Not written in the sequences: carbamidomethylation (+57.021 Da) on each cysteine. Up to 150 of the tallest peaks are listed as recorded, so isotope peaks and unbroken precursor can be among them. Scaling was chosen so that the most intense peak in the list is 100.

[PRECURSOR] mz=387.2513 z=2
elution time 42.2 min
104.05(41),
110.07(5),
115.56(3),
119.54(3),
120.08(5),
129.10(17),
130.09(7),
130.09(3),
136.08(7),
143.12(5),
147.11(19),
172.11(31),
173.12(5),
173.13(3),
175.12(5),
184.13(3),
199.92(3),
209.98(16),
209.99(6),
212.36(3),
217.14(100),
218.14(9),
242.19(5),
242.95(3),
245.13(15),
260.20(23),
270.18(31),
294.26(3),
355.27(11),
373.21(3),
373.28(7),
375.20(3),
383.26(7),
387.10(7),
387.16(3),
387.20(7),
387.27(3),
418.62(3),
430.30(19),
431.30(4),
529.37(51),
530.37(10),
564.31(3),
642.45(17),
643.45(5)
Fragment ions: [(217.14, "a2"), (529.37, "y5"), (104.05, "imm(M)"), (270.18, "IVG internal"), (260.20, "y2"), (430.30, "y4"), (147.11, "y1"), (129.10, "y1-H2O"), (642.45, "y6"), (245.13, "b2"), (355.27, "y3-H2O"), (530.37, "y5 13C"), (218.14, "a2 13C"), (383.26, "IVGI internal"), (130.09, "y1-NH3"), (373.28, "y3"), (242.19, "y2-H2O"), (643.45, "y6 13C"), (431.30, "y4 13C")]
Rank 1: MIVGILK (confident)
PTMs: none
Chemical formula: C36H68N8O8S
Mass error: -0.0 ppm
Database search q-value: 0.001
Order not shown by the fragments: none

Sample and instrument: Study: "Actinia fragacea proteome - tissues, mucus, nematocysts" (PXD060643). The sample was prepared from Actinia fragacea. Sample details: extract: SDT buffer protein extract, trypsin digest. The protease used was trypsin. Instrument used: Q Exactive HF.